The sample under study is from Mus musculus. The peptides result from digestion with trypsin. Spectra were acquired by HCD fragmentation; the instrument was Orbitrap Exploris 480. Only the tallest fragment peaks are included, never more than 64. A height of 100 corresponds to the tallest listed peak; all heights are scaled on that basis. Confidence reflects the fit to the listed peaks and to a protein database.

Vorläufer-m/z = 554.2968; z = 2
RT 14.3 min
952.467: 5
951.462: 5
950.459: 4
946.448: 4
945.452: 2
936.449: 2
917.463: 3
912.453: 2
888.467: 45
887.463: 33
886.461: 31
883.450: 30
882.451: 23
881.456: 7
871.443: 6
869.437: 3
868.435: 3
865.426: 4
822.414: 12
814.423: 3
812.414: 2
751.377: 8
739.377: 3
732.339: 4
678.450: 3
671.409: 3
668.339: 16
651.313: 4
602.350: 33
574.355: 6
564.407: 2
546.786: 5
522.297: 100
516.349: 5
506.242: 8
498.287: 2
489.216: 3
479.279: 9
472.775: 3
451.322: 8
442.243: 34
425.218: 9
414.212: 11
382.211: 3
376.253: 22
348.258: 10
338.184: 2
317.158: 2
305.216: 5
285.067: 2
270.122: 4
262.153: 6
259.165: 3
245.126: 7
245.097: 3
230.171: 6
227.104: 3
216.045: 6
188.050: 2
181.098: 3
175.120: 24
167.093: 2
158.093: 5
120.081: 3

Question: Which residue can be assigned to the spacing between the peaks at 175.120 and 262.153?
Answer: The distance between the peaks is 87.033, which fits the residue mass of serine (S), 87.032.

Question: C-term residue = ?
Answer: Arginine, i.e. R.

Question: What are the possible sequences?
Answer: [+304.2071]-APEPM[+15.9949]SR - confident, 98%

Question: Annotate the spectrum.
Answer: y1-NH3 158.093, y1 175.120, y2-NH3 245.126, y2 262.153, tag ion 305.216, a1 348.258, b1 376.253, y4-CH4SO 442.243, y4-NH3 489.216, y4 506.242, parent-CH4SO++ 522.297, a3 574.355, b3 602.350, y6-CH4SO 668.339, y6 732.339

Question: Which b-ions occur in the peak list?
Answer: b1 and b3.

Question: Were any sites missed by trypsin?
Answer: Count: 0.

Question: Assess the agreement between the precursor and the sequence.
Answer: Against the calculated m/z of 554.2930, the error is +6.8 ppm.